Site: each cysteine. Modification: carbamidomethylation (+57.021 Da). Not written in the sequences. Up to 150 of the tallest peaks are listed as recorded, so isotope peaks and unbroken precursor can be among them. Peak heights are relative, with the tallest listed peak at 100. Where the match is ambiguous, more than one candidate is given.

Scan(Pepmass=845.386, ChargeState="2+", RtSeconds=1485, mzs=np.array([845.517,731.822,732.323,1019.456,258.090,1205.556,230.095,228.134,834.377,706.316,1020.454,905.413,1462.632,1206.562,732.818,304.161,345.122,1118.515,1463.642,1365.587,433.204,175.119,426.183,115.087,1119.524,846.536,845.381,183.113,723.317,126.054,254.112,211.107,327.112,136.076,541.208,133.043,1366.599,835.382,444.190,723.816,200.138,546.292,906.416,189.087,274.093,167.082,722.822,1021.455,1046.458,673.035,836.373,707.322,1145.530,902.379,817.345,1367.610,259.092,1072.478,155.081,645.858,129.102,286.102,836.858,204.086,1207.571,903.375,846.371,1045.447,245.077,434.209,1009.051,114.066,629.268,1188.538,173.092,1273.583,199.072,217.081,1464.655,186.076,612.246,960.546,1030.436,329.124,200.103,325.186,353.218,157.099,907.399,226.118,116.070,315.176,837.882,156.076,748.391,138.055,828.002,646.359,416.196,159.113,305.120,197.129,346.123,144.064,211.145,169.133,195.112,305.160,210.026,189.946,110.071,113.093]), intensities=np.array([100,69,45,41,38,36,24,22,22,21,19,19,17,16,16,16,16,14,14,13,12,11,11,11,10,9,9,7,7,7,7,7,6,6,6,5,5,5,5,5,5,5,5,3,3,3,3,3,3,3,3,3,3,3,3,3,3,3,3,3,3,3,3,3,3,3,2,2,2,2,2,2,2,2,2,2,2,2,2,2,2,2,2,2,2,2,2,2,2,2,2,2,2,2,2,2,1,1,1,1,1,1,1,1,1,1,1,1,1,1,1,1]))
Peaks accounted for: 133.04 imm. C(cam), 175.12 y1, 200.10 int. AQ, 200.14 a2, 211.11 b2-17, 228.13 b2, 230.10 int. PC-28, 258.09 int. PC, 259.09 int. EE, 304.16 y2, 325.19 b3, 327.11 int. PCS-18, 345.12 int. PCS, 346.12 int. PCS 13C, 433.20 y3, 434.21 y3 13C, 444.19 int. PCSV, 546.29 y4, 629.27 int. PCSVNA, 706.32 y5, 707.32 y5 13C, 722.82 y12-18^2, 723.32 y12-17^2, 723.82 y12-17^2 13C, 731.82 y12^2, 732.32 y12^2 13C, 732.82 y12^2 13C2, 817.35 y6-17, 834.38 y6, 835.38 y6 13C, 836.37 precursor-18^2, 845.38 precursor^2, 905.41 y7, 906.42 y7 13C, 1019.46 y8, 1020.45 y8 13C, 1021.46 y8 13C2, 1118.52 y9, 1119.52 y9 13C, 1188.54 y10-17, 1205.56 y10, 1206.56 y10 13C, 1207.57 y10 13C2, 1365.59 y11, 1366.60 y11 13C, 1367.61 y11 13C2, 1462.63 y12, 1463.64 y12 13C, 1464.66 y12 13C2
Best candidate: LNPCSVNAQCIEER [secure, 99%]
Formula: C67H112N22O25S2 | Monoisotopic mass: 1688.7610 Da | Intensity explained: 69% | Bonds covered: 12 of 13 | Species: Homo sapiens | Observed mass: 1688.757 Da

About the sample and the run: The sample was prepared from Homo sapiens. Urine ultrafiltration separating proteins (retentate, digested) from endogenous peptides (filtrate); each fractionated into pooled fractions (3-5, 6, 7-9); LC-MS/MS on Q Exactive, duplicate injections. Dissociation method: HCD.